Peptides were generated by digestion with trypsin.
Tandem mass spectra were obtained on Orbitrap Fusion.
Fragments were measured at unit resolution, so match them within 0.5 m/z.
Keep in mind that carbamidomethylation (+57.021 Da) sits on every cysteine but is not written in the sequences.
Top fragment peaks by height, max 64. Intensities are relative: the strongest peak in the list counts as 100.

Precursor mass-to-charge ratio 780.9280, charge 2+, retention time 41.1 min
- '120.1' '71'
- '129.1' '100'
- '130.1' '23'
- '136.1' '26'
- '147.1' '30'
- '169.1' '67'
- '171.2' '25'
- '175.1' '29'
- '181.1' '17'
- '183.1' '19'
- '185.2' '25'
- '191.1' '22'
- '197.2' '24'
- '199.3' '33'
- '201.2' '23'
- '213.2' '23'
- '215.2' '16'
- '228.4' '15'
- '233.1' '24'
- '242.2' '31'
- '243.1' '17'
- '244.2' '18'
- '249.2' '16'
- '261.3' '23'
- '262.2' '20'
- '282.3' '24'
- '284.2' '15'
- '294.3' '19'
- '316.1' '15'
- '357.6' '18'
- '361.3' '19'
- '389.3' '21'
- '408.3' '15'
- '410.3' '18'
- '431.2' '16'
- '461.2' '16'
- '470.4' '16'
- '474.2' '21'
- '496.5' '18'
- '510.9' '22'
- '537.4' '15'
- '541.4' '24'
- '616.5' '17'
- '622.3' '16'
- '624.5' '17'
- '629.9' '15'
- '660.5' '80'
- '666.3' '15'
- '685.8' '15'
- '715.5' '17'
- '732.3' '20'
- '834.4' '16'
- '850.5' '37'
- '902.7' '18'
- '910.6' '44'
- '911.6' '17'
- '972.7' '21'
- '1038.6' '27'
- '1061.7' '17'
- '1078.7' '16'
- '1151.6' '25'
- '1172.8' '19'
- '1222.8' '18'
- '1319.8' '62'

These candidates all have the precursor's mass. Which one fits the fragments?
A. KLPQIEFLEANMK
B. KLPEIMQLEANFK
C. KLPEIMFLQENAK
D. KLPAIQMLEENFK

Answer: D
Matches among the b and y ions: 5 for A, 9 for B, 7 for C and 13 for D.

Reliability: firm
Annotated peaks: [(120.1, "imm(F)"), (129.1, "y1-H2O+"), (147.1, "y1+"), (242.2, "b2+"), (294.3, "y2+"), (408.3, "y3+"), (410.3, "b4+"), (537.4, "y4+"), (660.5, "y11++"), (666.3, "y5+"), (910.6, "y7+"), (911.6, "y7+ isotope"), (1038.6, "y8+"), (1151.6, "y9+"), (1222.8, "y10+"), (1319.8, "y11+")]